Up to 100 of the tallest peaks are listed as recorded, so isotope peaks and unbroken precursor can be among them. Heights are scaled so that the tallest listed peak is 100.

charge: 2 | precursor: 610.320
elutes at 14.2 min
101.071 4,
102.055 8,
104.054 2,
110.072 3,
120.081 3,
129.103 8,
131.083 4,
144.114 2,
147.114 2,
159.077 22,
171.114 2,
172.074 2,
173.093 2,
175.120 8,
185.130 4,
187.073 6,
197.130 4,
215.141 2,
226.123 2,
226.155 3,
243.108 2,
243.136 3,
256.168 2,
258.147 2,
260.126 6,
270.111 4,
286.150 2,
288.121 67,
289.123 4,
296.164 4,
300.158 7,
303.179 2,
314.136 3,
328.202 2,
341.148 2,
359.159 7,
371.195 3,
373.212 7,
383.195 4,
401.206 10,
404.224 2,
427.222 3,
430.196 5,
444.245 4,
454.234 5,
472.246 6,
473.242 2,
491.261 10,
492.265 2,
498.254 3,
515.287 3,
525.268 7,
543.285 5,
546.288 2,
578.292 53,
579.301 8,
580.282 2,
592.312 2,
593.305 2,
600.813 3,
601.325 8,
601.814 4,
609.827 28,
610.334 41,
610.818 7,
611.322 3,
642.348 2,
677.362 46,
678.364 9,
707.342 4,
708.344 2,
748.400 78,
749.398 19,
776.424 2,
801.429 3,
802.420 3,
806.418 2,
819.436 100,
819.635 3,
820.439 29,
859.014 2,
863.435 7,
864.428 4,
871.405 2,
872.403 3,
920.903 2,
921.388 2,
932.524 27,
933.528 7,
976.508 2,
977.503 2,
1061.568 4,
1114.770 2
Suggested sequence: TGEIAAVSSTQR (confidence 99%)
Modifications: none
Calculated monoisotopic mass: 1218.6204 Da
Matched intensity: 75%
Bonds covered: 10 of 11
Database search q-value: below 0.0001
Precursor neutral mass: 1218.625 Da
Residues the ladder does not order: T1-G2
Labelled peaks: Q immonium (101.071); E immonium (102.055); a2 (131.083); b2 (159.077); internal-AV (171.114); y1 (175.120); internal-IA (185.130); internal-GE (187.073); internal-EI-CO (215.141); internal-EI (243.136); internal-IAA (256.168); internal-AVS (258.147); a3 (260.126); b3-H2O (270.111); y2-NH3 (286.150); b3 (288.121); b3 iso1 (289.123); internal-GEI (300.158); y2 (303.179); internal-GEIA (371.195); a4 (373.212); b4-H2O (383.195); b4 (401.206); y3 (404.224); a5 (444.245); b5-H2O (454.234); b5 (472.246); y4 (491.261); y4 iso1 (492.265); a6 (515.287); b6-H2O (525.268); b6 (543.285); y5 (578.292); y5 iso1 (579.301); precursor-NH3^2 (601.814); b7 (642.348); y6 (677.362); y6 iso1 (678.364); y7 (748.400); y7 iso1 (749.398); y8-H2O (801.429); y8 (819.436); y8 iso1 (820.439); y9 (932.524); y9 iso1 (933.528); y10 (1061.568)

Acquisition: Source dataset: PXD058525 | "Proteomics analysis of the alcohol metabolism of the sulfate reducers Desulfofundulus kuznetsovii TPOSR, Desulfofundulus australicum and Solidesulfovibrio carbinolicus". Protease used: trypsin. Spectra were recorded on Orbitrap Exploris 480 using HCD fragmentation.